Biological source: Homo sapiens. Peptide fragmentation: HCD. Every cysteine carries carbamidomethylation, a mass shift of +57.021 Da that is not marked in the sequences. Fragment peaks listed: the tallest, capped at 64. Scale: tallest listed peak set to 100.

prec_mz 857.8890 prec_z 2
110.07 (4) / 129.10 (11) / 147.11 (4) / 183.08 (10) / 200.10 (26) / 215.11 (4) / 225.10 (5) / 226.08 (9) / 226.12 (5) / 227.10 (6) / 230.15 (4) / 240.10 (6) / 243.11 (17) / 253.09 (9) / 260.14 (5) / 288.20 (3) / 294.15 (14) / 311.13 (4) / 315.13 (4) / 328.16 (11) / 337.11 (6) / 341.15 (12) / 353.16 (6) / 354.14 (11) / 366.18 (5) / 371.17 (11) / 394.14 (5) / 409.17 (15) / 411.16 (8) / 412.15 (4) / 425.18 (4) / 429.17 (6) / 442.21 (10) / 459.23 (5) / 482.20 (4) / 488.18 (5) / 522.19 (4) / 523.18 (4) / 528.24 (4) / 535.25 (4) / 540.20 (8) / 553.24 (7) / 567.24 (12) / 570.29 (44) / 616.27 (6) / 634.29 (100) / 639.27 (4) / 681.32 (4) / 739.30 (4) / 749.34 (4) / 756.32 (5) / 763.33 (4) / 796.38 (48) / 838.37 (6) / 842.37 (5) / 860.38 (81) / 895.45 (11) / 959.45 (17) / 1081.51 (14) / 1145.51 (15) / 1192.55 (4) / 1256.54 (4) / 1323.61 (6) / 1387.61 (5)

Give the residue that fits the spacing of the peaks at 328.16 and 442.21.
Spacing 114.05 -> asparagine (N), residue mass 114.04.

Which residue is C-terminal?
Lysine, K.

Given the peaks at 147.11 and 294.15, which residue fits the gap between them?
The spacing of 147.04 matches methionine (M) with oxidation, whose residue mass is 147.04.

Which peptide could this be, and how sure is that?
  AQQNQGEVPEPQDM(+15.99)K	secure, 99%

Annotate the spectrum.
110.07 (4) n/a / 129.10 (11) y(1)-H2O / 147.11 (4) y(1) / 183.08 (10) b(2)-NH3 / 200.10 (26) b(2) / 215.11 (4) QN-CO internal / 225.10 (5) n/a / 226.08 (9) n/a / 226.12 (5) PQ internal / 227.10 (6) PE internal / 230.15 (4) y(2)-CH4SO / 240.10 (6) n/a / 243.11 (17) QN internal / 253.09 (9) n/a / 260.14 (5) n/a / 288.20 (3) n/a / 294.15 (14) y(2) / 311.13 (4) b(3)-NH3 / 315.13 (4) QGE internal / 328.16 (11) b(3) / 337.11 (6) n/a / 341.15 (12) PQD internal / 353.16 (6) n/a / 354.14 (11) n/a / 366.18 (5) n/a / 371.17 (11) QQN internal / 394.14 (5) n/a / 409.17 (15) y(3) / 411.16 (8) n/a / 412.15 (4) n/a / 425.18 (4) b(4)-NH3 / 429.17 (6) NQGE internal / 442.21 (10) b(4) / 459.23 (5) n/a / 482.20 (4) n/a / 488.18 (5) PQDM(+15.99) internal / 522.19 (4) n/a / 523.18 (4) n/a / 528.24 (4) n/a / 535.25 (4) n/a / 540.20 (8) n/a / 553.24 (7) b(5)-NH3 / 567.24 (12) PEPQD internal / 570.29 (44) y(5)-CH4SO / 616.27 (6) y(5)-H2O / 634.29 (100) y(5) / 639.27 (4) n/a / 681.32 (4) n/a / 739.30 (4) b(7)-NH3 / 749.34 (4) y(13)-H2O++ / 756.32 (5) b(7) / 763.33 (4) y(6) / 796.38 (48) y(7)-CH4SO / 838.37 (6) b(8)-NH3 / 842.37 (5) y(7)-H2O / 860.38 (81) y(7) / 895.45 (11) y(8)-CH4SO / 959.45 (17) y(8) / 1081.51 (14) y(10)-CH4SO / 1145.51 (15) y(10) / 1192.55 (4) n/a / 1256.54 (4) y(11)-NH3 / 1323.61 (6) y(12)-CH4SO / 1387.61 (5) y(12)

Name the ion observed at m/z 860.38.
m/z 860.38 represents y(7), namely the last 7 residues (PEPQDMK), charge 1+.

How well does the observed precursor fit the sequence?
The computed m/z is 857.8887; the error is therefore +0.4 ppm.